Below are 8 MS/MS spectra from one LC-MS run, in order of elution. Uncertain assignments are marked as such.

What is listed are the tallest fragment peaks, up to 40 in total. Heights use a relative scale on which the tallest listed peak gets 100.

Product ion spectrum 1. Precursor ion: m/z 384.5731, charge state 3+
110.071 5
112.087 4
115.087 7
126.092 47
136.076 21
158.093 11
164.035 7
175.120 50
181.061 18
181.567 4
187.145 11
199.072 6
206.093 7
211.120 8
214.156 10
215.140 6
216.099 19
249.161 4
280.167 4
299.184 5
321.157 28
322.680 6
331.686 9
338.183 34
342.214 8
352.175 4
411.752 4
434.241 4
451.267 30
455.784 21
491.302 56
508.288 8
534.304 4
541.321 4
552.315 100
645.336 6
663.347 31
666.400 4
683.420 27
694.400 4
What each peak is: -
Call: no peptide assigned
Neutral mass: 1150.697 Da

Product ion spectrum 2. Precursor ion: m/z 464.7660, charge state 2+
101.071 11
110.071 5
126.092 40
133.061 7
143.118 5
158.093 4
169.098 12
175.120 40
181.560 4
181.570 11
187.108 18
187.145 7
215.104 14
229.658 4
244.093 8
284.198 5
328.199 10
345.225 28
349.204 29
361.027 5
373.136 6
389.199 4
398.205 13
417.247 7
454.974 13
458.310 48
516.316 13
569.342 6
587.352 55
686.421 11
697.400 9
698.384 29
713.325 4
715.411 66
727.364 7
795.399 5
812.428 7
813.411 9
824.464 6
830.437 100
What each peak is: y1 +R (175.120), y3 +IE (417.247), y4 +V (516.316), y5 +K[Acetyl] (686.421), y1-NH3 (158.093), imm. Q (101.071), imm. K(ac)-NH3 (126.092), imm. K(ac) (143.118)
Call: NQK[Acetyl]VIER
Estimated confidence: likely
Neutral mass: 927.517 Da

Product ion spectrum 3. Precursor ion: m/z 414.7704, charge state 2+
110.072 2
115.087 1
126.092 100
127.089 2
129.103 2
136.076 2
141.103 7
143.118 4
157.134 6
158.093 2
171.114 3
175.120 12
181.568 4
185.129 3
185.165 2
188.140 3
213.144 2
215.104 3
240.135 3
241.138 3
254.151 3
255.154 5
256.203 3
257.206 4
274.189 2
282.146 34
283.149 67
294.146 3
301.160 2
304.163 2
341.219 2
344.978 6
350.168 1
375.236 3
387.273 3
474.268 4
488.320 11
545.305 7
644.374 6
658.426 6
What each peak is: y1 +R (175.120), y3 +SI (375.236), y4 +L (488.320), y5 +K[Acetyl] (658.426), b2 +VA (171.114), b3 +K[Acetyl] (341.219), y1-NH3 (158.093), a2 (143.118), imm. K(ac)-NH3 (126.092)
Call: VAK[Acetyl]LSIR
Estimated confidence: possible
Neutral mass: 827.526 Da

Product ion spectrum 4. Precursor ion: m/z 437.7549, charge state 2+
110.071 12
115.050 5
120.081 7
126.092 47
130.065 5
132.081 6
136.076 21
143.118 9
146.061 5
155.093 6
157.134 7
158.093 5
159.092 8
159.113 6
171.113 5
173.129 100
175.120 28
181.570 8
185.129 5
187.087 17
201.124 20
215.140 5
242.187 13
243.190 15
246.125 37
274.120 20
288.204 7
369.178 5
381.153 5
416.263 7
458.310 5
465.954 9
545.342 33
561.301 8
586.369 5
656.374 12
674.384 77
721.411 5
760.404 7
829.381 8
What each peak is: y1 +R (175.120), y2 +L (288.204), y3 +K[Acetyl] (458.310), y4 +S (545.342), y5 +E (674.384), b2 +SL (201.124), y1-NH3 (158.093), y5-H2O (656.374), a2 (173.129), imm. K(ac)-NH3 (126.092), imm. K(ac) (143.118)
Call: SLESK[Acetyl]LR
Estimated confidence: probable
Mass error: +3.7 ppm; Intensity explained: 56%; Cleavages seen: 5 of 6; Organism: Saccharomyces cerevisiae; Neutral mass: 873.495 Da

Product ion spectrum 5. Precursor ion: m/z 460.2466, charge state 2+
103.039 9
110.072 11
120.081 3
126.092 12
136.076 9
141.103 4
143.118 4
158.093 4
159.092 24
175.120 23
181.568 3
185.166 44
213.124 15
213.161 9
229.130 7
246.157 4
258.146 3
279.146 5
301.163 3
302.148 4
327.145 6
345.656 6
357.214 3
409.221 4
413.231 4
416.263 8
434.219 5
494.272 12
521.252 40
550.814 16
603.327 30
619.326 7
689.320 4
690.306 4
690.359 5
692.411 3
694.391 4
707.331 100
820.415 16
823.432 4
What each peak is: -
Call: no reliable match
Neutral mass: 918.479 Da

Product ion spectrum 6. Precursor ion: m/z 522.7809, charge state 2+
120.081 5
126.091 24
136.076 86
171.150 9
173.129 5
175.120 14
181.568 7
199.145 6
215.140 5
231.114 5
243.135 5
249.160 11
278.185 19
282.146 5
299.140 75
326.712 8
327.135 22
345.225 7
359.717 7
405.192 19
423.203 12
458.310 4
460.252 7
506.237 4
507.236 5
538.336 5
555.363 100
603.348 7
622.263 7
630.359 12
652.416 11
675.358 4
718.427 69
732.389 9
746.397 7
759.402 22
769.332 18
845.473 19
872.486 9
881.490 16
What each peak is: y1 +R (175.120), y3 +K[Acetyl]L (458.310), y4 +P (555.363), y4^2 (278.185), y5 +Y (718.427), y5^2 (359.717), y6 +Y (881.490), b2 +YY (327.135), y4-NH3 (538.336), a2 (299.140), imm. K(ac)-NH3 (126.091), imm. Y (136.076)
Call: YYYPK[Acetyl]LR
Estimated confidence: probable
Mass error: +3.1 ppm; Intensity explained: 64%; Cleavages seen: 5 of 6; Organism: Saccharomyces cerevisiae; Neutral mass: 1043.547 Da

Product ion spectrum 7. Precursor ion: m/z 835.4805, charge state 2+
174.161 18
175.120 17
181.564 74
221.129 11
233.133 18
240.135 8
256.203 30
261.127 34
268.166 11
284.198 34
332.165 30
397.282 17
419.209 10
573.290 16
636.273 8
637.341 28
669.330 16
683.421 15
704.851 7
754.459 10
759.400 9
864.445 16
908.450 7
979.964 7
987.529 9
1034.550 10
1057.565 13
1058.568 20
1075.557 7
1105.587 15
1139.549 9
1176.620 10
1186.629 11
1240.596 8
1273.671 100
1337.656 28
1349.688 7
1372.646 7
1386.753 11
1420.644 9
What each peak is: -
Call: unidentified
Neutral mass: 1668.946 Da

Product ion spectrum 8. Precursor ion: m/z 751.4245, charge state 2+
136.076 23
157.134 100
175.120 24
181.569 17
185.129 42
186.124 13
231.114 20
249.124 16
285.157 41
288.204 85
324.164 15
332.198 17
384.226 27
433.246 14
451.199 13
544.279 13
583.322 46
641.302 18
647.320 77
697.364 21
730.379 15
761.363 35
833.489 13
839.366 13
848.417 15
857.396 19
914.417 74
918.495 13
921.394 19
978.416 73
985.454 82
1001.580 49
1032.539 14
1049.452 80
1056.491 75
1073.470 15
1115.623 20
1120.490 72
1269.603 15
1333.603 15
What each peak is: y1 +R (175.120), y2 +L (288.204), y7 (833.489), y9 +PA (1001.580), y10 +N (1115.623), imm. Y (136.076)
Call: LSSVNPAYVVPSLR
Estimated confidence: likely
Neutral mass: 1500.834 Da

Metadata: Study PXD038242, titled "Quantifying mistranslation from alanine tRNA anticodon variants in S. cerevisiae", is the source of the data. The sample material stems from Saccharomyces cerevisiae. Sample details: material: cells; medium: medium lacking leucine and uracil. Enzyme used for proteolysis: trypsin. Run on Orbitrap Eclipse, fragmented with HCD.